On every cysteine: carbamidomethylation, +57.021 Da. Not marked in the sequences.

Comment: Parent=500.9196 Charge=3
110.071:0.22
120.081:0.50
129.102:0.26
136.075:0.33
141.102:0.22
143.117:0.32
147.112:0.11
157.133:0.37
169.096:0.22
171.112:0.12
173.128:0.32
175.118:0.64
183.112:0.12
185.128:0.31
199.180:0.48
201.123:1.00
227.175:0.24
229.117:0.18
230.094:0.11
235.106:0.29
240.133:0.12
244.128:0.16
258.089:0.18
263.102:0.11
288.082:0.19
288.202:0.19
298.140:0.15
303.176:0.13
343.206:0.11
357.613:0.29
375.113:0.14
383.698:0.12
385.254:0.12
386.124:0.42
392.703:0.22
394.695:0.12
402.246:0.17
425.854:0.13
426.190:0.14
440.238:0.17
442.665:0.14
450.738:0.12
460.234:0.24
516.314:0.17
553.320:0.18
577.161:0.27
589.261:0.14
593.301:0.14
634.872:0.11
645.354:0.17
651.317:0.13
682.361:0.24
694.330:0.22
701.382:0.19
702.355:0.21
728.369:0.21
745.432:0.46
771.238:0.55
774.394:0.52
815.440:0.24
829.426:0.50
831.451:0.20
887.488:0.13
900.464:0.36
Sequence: LSDGDLAFELHQR
Reliability: firm, 99%
Modified residues: none
Theoretical neutral mass: 1499.7369 Da
Bond coverage: 10 of 12
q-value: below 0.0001
Measured neutral mass: 1499.737 Da
Peak annotations:
m/z 110.071: imm H
m/z 120.081: imm F
m/z 173.128: a2+
m/z 175.118: y1+
m/z 183.112: b2-H2O+
m/z 201.123: b2+
m/z 288.082: int(DGD)
m/z 298.140: b3-H2O+
m/z 303.176: y2+
m/z 375.113: int(SDGD)
m/z 440.238: y3+
m/z 450.738: y7++
m/z 553.320: y4+
m/z 593.301: y10++
m/z 682.361: y5+
m/z 694.330: y12++
m/z 829.426: y6+
m/z 900.464: y7+

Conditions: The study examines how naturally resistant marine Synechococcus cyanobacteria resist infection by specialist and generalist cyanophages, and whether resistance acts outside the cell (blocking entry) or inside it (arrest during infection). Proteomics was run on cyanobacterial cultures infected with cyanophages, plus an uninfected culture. The sample: organism: Synechococcus; treatment: cyanophage infection. Proteolysis was carried out with trypsin. The fragmentation method was HCD, and the measurements were made on Q Exactive.